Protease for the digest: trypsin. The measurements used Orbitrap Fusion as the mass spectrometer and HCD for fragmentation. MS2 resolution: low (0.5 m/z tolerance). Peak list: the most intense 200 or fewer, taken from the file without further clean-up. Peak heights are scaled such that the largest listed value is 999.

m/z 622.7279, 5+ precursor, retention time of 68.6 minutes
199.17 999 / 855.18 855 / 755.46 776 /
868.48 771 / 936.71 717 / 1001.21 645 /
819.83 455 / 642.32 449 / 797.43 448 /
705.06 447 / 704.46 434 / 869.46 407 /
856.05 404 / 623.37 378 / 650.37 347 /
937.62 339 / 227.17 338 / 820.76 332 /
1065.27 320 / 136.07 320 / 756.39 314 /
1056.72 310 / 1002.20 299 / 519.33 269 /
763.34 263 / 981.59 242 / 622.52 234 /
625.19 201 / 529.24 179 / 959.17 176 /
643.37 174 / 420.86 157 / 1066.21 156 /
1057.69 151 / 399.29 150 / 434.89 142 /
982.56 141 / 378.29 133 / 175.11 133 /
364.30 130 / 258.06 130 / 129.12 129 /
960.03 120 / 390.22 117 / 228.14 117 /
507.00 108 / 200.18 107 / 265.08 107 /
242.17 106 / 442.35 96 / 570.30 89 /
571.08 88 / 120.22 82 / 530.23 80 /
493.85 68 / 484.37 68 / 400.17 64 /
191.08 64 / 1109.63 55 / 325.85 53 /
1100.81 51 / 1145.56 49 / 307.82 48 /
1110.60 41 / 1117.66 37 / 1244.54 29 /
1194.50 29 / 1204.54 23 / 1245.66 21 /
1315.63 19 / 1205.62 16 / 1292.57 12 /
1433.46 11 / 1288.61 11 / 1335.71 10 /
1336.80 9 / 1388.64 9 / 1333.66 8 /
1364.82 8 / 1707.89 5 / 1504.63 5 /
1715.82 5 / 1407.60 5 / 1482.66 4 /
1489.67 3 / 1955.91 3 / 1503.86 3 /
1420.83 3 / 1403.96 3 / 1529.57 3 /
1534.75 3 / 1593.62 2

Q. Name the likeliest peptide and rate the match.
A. LLAARDDLLQEYTEQRLNVAFMESKR
How sure: 99%

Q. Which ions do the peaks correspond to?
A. 120.22 = immonium F, 136.07 = immonium Y, 175.11 = y(1), 199.17 = a(2), 227.17 = b(2), 325.85 = y(5)²⁺, 378.29 = b(7)²⁺, 390.22 = y(3), 399.29 = y(6)²⁺, 434.89 = b(8)²⁺ or y(7)²⁺, 484.37 = y(8)²⁺, 519.33 = y(4), 570.30 = y(14)³⁺, 650.37 = y(5), 755.46 = b(7), 756.39 = b(7) 13C, 797.43 = y(6), 855.18 = y(14)²⁺, 868.48 = y(7) or b(8), 936.71 = y(15)²⁺, 981.59 = b(9), 982.56 = b(9) 13C, 1001.21 = y(16)²⁺, 1065.27 = y(17)²⁺, 1109.63 = b(10), 1110.60 = b(10) 13C, 1194.50 = y(10)

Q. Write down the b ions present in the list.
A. b2, b7, b9 and b10.

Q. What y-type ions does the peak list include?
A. y1, y3, y4, y5, y6, y8, y10, y14, y15, y16 and y17.